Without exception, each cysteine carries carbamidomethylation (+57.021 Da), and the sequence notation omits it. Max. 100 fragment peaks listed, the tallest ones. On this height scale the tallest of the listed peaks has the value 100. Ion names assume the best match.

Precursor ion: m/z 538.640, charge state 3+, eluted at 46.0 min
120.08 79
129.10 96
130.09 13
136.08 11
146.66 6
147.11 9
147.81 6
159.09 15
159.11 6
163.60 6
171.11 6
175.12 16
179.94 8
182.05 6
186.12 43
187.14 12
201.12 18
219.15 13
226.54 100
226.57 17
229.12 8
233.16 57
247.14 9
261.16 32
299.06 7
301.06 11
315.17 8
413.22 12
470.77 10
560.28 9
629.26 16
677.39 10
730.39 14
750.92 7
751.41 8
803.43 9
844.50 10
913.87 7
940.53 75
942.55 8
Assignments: 147.11 y1 +K, 413.22 y3 +HE, 560.28 y4 +F, 730.39 y6 +AV, 940.53 y8 +PI, 470.77 y8²⁺, 677.39 y12²⁺, 750.92 y13²⁺ +F, 261.16 b2 +LF, 129.10 y1-H2O, 130.09 y1-NH3, 233.16 a2, 171.11 internal AV, 186.12 internal GK, 201.12 internal VE-CO, 219.15 internal FV-CO, 229.12 internal VE, 247.14 internal FV, 315.17 internal EGK, 120.08 imm. F
Leading candidate: LFVEGKPIAVFHEK
Conf.: confident
Modified residues: none
Calculated mass: 1612.8977 Da
Intensity explained: 65%
Bond coverage: 7 of 13
Protein match: Glyceraldehyde-3-phosphate dehydrogenase (FOMPIDRAFT_1024445, S8FB90)
Position in protein: 66-79
Neutral mass: 1612.898 Da
Residues whose order the peaks leave open: V3-K6, P7-I8, A9-V10, H12-E13

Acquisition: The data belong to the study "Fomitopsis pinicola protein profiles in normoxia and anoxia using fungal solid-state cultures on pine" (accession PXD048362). Source organism: Fomitopsis pinicola. The sample was digested using trypsin. Instrument: Orbitrap Exploris 480.